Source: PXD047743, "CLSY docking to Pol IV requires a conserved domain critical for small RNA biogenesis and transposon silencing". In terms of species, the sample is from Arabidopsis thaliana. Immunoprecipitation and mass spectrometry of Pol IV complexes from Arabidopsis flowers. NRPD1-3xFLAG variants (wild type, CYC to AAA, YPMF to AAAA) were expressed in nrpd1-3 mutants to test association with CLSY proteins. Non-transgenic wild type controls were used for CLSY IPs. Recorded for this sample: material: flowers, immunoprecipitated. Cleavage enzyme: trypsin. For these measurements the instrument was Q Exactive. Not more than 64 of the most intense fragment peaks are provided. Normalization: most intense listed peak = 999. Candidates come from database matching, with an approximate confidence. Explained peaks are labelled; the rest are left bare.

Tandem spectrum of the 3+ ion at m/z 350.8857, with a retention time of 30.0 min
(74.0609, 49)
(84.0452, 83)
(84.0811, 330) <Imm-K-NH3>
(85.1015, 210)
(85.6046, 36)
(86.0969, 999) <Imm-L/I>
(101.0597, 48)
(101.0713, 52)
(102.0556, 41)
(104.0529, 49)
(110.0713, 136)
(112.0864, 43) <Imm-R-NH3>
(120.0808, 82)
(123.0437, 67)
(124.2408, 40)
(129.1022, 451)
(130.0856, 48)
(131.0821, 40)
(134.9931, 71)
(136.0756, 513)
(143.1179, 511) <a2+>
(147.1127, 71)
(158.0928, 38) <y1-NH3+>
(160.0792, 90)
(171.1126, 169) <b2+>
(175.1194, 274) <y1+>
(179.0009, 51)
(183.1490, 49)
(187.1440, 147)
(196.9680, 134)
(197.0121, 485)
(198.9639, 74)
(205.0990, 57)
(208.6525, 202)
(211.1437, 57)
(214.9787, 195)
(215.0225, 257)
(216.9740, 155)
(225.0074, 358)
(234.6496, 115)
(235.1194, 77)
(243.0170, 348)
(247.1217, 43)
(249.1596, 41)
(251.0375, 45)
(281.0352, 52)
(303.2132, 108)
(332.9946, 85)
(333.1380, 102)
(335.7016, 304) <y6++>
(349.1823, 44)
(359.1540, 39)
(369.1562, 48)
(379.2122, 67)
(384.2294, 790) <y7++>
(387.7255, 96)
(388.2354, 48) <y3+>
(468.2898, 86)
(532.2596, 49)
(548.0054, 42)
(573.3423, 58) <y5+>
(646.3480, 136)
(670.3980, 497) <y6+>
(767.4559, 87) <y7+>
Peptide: AVIPPGKNVR (0.99)
Modified residues: none; Formula: C47H83N15O12; Backbone bonds with an ion: 6 of 9; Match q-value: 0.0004